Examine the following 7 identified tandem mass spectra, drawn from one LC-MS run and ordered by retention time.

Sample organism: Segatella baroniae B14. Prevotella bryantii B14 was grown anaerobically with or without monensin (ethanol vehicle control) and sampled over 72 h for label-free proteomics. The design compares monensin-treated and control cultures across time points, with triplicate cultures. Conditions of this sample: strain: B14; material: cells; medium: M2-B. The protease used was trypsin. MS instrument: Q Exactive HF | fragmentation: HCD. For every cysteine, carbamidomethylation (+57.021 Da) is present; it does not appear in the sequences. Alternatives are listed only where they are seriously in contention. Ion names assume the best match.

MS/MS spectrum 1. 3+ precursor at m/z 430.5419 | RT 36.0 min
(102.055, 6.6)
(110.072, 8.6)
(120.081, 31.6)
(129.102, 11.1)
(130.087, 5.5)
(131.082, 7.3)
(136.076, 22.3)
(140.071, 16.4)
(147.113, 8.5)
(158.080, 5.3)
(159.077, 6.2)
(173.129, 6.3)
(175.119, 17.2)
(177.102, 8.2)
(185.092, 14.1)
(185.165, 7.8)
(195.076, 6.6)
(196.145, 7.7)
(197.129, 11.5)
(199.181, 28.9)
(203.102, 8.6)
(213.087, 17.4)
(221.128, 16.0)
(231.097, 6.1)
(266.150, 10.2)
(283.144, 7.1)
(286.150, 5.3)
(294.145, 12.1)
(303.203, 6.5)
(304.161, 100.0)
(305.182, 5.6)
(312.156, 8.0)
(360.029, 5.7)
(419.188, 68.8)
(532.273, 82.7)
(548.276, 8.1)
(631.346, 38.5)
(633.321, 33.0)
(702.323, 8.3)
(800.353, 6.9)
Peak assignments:
147.113,y1 +K
305.182,y3 +TG
286.150,y5++ +EH
800.353,y7 +ND
129.102,y1-H2O
130.087,y1-NH3
702.323,b6-NH3
102.055,immonium E
110.072,immonium H
120.081,immonium F
Sequence: QLTFNDEHTGK
Conf.: 0.90
Protein's organism: Segatella baroniae
Measured neutral mass: 1288.604 Da
Residues the ladder does not order: Q1-F4, N5-D6, E7-H8, T9-G10

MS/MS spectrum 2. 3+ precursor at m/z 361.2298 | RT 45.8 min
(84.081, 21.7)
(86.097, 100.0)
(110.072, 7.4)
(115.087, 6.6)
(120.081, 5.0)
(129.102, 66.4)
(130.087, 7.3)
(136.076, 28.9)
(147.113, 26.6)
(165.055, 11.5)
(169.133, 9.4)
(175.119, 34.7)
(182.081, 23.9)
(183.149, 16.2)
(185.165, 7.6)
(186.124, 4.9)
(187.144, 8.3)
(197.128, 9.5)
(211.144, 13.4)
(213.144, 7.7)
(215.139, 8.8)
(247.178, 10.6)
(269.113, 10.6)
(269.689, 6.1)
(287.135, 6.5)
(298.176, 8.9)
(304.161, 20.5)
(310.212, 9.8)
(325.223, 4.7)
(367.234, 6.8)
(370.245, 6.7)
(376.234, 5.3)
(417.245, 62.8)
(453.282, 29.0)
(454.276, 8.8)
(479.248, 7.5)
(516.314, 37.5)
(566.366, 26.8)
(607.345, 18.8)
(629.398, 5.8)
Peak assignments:
175.119,y1 +R
304.161,y2 +E
417.245,y3 +L
516.314,y4 +V
629.398,y5 +L
453.282,b5
566.366,b6 +L
287.135,y2-NH3
169.133,int. PV-CO
186.124,int. GK
197.128,int. PV
310.212,int. PVL
325.223,int. KPV
84.081,immonium K-NH3
86.097,immonium L/I
Sequence: AGKPVLVLER
Conf.: 0.99
Protein's organism: Segatella baroniae
Measured neutral mass: 1080.668 Da
Residues the ladder does not order: A1-V5

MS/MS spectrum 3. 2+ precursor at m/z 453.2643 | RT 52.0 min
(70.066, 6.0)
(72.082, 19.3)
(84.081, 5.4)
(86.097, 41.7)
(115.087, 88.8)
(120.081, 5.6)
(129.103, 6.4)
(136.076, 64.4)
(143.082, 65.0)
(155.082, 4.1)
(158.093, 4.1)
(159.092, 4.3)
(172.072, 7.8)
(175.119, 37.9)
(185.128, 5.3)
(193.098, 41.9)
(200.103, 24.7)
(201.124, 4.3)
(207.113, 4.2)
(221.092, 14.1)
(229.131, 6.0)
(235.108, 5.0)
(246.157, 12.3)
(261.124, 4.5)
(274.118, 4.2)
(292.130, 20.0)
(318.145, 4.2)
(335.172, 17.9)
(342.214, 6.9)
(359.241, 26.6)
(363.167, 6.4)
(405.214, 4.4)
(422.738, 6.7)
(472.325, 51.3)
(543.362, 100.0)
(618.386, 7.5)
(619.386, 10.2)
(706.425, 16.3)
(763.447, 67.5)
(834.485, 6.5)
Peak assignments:
175.119,y1 +R
246.157,y2 +A
359.241,y3 +L
472.325,y4 +L
543.362,y5 +A
706.425,y6 +Y
763.447,y7 +G
834.485,y8 +A
143.082,b2 +AA
200.103,b3 +G
363.167,b4 +Y
158.093,y1-NH3
229.131,y2-NH3
342.214,y3-NH3
115.087,a2
335.172,a4
185.128,int. AL
193.098,int. GY-CO
207.113,int. YA-CO
221.092,int. GY
235.108,int. YA
292.130,int. AGY
405.214,int. GYAL
86.097,immonium L/I
136.076,immonium Y
Sequence: AAGYALLAR
Conf.: 0.99
Protein's organism: Segatella baroniae
Measured neutral mass: 904.514 Da
Residues the ladder does not order: none

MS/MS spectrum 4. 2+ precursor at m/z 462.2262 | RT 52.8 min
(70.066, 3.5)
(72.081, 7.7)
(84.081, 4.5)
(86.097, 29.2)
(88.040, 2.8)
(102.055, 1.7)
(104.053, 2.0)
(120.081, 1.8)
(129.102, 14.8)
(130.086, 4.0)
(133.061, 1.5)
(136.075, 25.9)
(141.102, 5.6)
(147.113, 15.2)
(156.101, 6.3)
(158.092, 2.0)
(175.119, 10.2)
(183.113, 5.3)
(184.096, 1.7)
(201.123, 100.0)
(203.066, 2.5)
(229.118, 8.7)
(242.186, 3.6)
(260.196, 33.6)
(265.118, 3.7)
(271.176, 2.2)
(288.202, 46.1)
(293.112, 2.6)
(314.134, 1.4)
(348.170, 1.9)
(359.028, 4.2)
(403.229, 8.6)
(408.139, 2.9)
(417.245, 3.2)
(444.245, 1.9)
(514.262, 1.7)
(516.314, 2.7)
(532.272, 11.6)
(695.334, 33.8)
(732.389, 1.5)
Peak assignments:
175.119,y1 +R
288.202,y2 +L
403.229,y3 +D
532.272,y4 +E
695.334,y5 +Y
348.170,y5++
229.118,b2 +DI
158.092,y1-NH3
271.176,y2-NH3
514.262,y4-H2O
88.040,a1
201.123,a2
265.118,int. YE-CO
293.112,int. YE
408.139,int. YED
86.097,immonium L/I
102.055,immonium E
136.075,immonium Y
Sequence: DIYEDLR
Conf.: 0.99
Protein's organism: Segatella baroniae
Measured neutral mass: 922.438 Da
Residues the ladder does not order: D1-I2

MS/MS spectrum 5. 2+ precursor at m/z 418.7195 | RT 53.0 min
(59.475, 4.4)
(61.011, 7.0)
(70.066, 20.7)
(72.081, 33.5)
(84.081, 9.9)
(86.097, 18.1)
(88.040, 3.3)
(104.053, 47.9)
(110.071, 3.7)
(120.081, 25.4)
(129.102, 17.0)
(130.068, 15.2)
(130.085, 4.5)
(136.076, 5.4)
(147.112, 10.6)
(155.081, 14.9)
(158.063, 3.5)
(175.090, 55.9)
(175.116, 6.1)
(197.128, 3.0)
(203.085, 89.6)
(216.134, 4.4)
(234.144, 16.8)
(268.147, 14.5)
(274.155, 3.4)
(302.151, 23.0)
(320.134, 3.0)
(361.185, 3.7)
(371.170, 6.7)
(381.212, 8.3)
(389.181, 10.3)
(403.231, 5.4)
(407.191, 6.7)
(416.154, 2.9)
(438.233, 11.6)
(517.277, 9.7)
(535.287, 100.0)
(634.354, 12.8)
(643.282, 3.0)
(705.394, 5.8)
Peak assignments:
147.112,y1 +K
234.144,y2 +S
381.212,y3 +F
438.233,y4 +G
535.287,y5 +P
268.147,y5++
634.354,y6 +V
705.394,y7 +A
203.085,b2 +MA
302.151,b3 +V
129.102,y1-H2O
130.085,y1-NH3
216.134,y2-H2O
517.277,y5-H2O
175.090,a2
274.155,a3
155.081,int. PG
197.128,int. VP
389.181,int. PGFS
70.066,immonium P
72.081,immonium V
84.081,immonium K-NH3
104.053,immonium M
120.081,immonium F
Sequence: MAVPGFSK
Conf.: 0.99
Protein's organism: Segatella baroniae
Measured neutral mass: 835.424 Da
Residues the ladder does not order: none

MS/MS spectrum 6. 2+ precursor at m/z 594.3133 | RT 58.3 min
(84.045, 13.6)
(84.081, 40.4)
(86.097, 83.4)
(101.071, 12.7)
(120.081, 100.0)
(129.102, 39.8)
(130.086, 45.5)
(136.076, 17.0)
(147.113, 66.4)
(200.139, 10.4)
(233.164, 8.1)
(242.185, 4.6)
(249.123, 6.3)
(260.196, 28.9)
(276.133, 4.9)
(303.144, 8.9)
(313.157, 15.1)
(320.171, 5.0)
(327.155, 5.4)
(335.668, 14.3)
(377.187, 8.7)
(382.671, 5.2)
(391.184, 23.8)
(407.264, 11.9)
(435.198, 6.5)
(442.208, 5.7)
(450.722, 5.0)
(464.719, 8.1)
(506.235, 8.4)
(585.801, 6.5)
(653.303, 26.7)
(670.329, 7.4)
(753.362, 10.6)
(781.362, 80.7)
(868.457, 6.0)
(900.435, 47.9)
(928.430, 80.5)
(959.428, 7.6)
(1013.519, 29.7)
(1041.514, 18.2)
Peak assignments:
147.113,y1 +K
260.196,y2 +I
407.264,y3 +F
868.457,y7
320.171,b2 +YR
435.198,b3 +D
506.235,b4 +A
653.303,b5 +F
327.155,b5++
781.362,b6 +Q
391.184,b6++
928.430,b7 +F
464.719,b7++
1041.514,b8 +I
129.102,y1-H2O
130.086,y1-NH3
242.185,y2-H2O
303.144,b2-NH3
382.671,b6-NH3++
753.362,a6
900.435,a7
1013.519,a8
585.801,p-NH3++
276.133,int. FQ
84.045,immonium Q-NH3
84.081,immonium K-NH3
86.097,immonium L/I
101.071,immonium Q
120.081,immonium F
136.076,immonium Y
Sequence: YRDAFQFIK
Conf.: 0.99
Protein's organism: Segatella baroniae
Measured neutral mass: 1186.612 Da
Residues the ladder does not order: Y1-R2

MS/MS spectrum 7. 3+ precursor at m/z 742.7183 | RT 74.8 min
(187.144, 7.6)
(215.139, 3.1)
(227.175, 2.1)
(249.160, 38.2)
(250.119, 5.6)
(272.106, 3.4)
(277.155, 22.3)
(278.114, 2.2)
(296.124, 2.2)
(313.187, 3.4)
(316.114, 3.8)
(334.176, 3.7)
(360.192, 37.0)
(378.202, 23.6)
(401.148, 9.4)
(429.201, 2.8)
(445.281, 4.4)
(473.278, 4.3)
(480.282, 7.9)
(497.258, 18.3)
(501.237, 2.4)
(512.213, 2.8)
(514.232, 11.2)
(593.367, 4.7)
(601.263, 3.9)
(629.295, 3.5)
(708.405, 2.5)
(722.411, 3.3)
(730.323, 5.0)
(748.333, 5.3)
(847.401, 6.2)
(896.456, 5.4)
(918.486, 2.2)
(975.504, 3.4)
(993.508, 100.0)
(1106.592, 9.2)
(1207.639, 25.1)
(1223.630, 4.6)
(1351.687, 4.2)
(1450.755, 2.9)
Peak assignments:
708.405,y5
1223.630,y10
1351.687,y11 +Q
1450.755,y12 +V
918.486,y16++
278.114,b2 +NY
896.456,b16-H2O++
250.119,a2
Sequence: NYLNSALVQSAEIDKYIER
Conf.: 0.90
Protein's organism: Segatella baroniae
Measured neutral mass: 2225.133 Da
Residues the ladder does not order: N1-Y2, N4-L7, S10-D14, K15-R19